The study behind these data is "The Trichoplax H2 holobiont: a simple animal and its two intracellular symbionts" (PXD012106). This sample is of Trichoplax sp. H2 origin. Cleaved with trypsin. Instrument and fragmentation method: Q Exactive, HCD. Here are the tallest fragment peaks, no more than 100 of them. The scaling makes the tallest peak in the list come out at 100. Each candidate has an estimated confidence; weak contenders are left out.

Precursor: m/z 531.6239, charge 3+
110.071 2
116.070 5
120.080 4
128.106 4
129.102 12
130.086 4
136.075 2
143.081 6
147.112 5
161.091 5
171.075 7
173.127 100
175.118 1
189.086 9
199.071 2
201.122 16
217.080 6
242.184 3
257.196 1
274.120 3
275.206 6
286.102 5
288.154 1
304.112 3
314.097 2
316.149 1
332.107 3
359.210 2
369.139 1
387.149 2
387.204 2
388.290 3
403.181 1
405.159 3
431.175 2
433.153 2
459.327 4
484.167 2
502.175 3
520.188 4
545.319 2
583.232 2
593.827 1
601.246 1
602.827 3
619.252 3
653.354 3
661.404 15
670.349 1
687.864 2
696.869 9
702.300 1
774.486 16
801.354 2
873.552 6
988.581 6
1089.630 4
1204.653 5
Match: SLSTDTDVIMAALKK, probability 0.99
Mods: none | Monoisotopic mass: 1591.8491 Da | Precursor mass error: +0.5 ppm | Bonds covered: 12 of 14 | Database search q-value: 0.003 | Peptide ends: one end was not made by the enzyme | Residues the ladder does not order: S1-L2, M10-A11
Ion assignments:
173.127	a2
201.122	b2
774.486	y7
661.404	y6
129.102	y1-H2O
696.869	y13(2+)
189.086	ST internal
171.075	ST-H2O internal
217.080	TD internal
275.206	y2
873.552	y8
143.081	AA internal
988.581	y9
161.091	ST-CO internal
286.102	STD-H2O internal
1204.653	y11
147.112	y1
459.327	y4
1089.630	y10
130.086	y1-NH3
304.112	STD internal
332.107	DTD internal
602.827	y11(2+)
274.120	MAA internal
388.290	y3
242.184	LK internal
405.159	STDT internal
653.354	y12(2+)
387.204	IMAA internal
545.319	y10(2+)
199.071	TD-H2O internal
314.097	DTD-H2O internal
687.864	y13-H2O(2+)
431.175	DTDV internal
801.354	b8-H2O
433.153	TDTD internal
593.827	y11-H2O(2+)
257.196	y2-H2O
316.149	TDV internal
288.154	b3